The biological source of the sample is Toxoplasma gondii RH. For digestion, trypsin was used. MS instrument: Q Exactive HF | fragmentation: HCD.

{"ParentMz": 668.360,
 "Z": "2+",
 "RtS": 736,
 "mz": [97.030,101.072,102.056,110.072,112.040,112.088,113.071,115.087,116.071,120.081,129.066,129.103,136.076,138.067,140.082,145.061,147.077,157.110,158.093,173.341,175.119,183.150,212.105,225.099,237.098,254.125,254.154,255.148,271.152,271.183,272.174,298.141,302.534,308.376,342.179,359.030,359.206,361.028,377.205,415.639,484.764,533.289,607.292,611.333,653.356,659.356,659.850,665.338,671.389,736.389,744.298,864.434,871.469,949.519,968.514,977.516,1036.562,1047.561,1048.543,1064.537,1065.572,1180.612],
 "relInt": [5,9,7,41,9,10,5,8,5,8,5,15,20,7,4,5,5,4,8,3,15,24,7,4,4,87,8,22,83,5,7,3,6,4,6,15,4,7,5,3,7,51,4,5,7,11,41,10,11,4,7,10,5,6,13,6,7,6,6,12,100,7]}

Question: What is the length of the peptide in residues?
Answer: Its length is 12 residues.

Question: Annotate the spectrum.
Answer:
| m/z | ion |
|---|---|
| 175.119 | y1+ +R |
| 272.174 | y2+ +P |
| 359.206 | y3+ +S |
| 671.389 | y6+ +AQL |
| 871.469 | y8+ +AE |
| 968.514 | y9+ +P |
| 484.764 | y9++ |
| 1065.572 | y10+ +P |
| 533.289 | y10++ |
| 611.333 | y11++ +R |
| 271.152 | b2+ +NR |
| 665.338 | b6+ |
| 864.434 | b8+ +AQ |
| 977.516 | b9+ +L |
| 1064.537 | b10+ +S |
| 157.110 | y1-H2O+ |
| 158.093 | y1-NH3+ |
| 255.148 | y2-NH3+ |
| 342.179 | y3-NH3+ |
| 1047.561 | y10-H2O+ |
| 1048.543 | y10-NH3+ |
| 254.125 | b2-NH3+ |
| 949.519 | a9+ |
| 1036.562 | a10+ |
| 659.356 | parent-H2O++ |
| 659.850 | parent-NH3++ |
| 298.141 | internal PAE |
| 101.072 | immonium Q |
| 102.056 | immonium E |
| 112.088 | immonium R-NH3 |

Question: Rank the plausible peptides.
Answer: NRPPAEAQLSPR - 99%

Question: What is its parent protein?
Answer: Rhoptry kinase family protein ROP29 (BN1205_089705, A0A0F7V045), residues 216 to 227 (not unique: other genes encoding it, 2).

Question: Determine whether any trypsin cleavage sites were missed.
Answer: No missed cleavages.

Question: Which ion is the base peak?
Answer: m/z 1065.572, ion y10+, the last 10 residues (PPAEAQLSPR), charge 1+.